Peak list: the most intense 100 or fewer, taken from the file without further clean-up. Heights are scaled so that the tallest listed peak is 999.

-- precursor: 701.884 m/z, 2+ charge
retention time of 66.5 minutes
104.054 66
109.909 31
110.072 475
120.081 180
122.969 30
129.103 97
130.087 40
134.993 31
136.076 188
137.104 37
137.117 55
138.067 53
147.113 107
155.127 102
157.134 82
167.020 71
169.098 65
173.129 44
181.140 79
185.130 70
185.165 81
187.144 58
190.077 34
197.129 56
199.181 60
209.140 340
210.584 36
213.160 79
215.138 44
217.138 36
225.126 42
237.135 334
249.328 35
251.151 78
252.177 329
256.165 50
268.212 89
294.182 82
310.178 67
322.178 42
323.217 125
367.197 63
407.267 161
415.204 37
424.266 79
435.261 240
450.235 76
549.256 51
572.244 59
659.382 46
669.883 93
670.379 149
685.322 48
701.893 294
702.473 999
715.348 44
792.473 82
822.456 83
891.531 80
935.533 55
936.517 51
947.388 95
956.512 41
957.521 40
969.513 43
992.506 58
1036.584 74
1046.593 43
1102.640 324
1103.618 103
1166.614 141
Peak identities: M immonium = 104.054 | H immonium = 110.072 | y1 = 181.140 | a2 = 209.140 | b2 = 237.135 | y2 = 252.177 | y3 = 367.197 | precursor-CH4SO++ = 669.883 | precursor-CH4SO++ M+1 = 670.379 | y8 = 792.473 | y9 = 891.531 | b11 = 1036.584 | y12-CH4SO = 1102.640 | y12 = 1166.614
Peptide: HVGM[Oxidation]AVAGLLADAR[Label:13C(6)], 0.60
Observed mass: 1401.753 Da

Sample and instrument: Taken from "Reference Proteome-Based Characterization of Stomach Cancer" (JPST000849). Species: Homo sapiens. Conditions of this sample: strain: SNU-16; material: cells; health: stomach cancer; fraction: fraction 6. Proteins were proteolysed with trypsin. Instrument and fragmentation method: Q Exactive, HCD.